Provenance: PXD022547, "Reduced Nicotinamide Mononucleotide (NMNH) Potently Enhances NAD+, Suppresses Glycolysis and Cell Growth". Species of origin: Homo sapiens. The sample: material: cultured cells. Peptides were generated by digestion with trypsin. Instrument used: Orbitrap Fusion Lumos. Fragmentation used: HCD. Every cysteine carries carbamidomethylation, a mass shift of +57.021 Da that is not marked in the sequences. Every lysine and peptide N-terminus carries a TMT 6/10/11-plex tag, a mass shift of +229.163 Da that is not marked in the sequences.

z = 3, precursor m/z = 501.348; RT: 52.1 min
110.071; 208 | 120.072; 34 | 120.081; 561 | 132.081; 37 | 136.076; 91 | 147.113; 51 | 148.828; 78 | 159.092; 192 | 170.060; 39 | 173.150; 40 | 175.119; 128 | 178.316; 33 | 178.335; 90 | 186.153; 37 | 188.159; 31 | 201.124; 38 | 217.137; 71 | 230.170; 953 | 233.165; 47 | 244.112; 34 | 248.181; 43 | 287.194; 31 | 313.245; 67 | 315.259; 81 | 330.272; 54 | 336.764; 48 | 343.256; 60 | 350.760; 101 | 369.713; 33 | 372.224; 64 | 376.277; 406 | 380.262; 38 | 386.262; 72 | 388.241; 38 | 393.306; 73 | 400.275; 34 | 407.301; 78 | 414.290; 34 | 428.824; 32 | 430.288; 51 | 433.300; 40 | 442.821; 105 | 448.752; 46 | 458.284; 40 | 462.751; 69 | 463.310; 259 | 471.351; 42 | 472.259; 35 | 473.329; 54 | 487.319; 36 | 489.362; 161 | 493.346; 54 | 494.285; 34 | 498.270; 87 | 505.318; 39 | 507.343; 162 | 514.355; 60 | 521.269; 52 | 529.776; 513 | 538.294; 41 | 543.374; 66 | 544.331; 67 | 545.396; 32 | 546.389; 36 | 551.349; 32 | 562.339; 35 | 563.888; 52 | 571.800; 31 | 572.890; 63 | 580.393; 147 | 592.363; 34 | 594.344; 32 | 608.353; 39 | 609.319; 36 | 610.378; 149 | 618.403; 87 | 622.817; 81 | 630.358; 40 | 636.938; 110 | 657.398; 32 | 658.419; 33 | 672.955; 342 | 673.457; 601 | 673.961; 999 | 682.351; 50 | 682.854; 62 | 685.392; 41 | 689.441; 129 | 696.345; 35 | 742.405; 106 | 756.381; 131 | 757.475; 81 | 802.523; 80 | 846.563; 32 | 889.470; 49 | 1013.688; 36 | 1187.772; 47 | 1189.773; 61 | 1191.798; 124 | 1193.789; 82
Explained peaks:
- y1 +K, 376.28
- y2 +L, 489.36
- y3 +E, 618.40
- y4 +A, 689.44
- y5 +L, 802.52
- y6++ +K, 580.39
- b1 +L, 343.26
- b2++ +K, 350.76
- b3++ +L, 407.30
- b4++ +A, 442.82
- b5 +E, 1013.69
- b5++, 507.34
- b6++ +L, 563.89
- y2-H2O, 471.35
- a1, 315.26
- cleaved tag, 230.17
Top candidate: LKLAELK (prob. 60%); else LKIAELK (prob. 35%)
Mass alone cannot separate the I and L versions.
Measured neutral mass: 1501.022 Da